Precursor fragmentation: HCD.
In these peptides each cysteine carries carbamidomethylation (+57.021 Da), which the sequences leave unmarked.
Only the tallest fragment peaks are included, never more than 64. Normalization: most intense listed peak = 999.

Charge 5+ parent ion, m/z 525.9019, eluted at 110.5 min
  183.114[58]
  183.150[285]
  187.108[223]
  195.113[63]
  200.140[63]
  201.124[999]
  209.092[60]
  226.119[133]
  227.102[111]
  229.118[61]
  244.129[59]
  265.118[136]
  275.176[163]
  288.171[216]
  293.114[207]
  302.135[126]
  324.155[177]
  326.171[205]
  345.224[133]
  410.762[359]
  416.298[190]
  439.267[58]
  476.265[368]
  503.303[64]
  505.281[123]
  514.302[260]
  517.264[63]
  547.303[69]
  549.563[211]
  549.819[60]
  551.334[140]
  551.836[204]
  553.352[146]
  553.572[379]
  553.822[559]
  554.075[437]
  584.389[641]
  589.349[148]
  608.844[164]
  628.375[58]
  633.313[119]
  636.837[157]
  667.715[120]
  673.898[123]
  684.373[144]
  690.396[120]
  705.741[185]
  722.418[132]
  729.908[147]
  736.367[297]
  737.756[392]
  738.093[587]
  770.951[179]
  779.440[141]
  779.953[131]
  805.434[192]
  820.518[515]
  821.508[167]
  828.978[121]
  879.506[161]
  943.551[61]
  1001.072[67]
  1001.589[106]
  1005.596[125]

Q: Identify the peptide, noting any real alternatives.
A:
1. SVDIPLDKTVVNKDVFRDPALKR, probability 0.99

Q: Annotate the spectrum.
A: 584.39 y5 | 738.09 y19 3+ isotope | 737.76 y19 3+ | 476.27 b9-H2O 2+ | 187.11 b2 | 326.17 DIP internal | 416.30 y3 | 608.84 y10 2+ | 879.51 y15 2+ | 729.91 y12 2+ | 779.44 y13 2+ | 551.33 y9 2+ | 302.14 b3 | 828.98 y14 2+ | 667.72 y17 3+ | 1001.07 y17 2+ | 200.14 y3-NH3 2+ | 943.55 y16 2+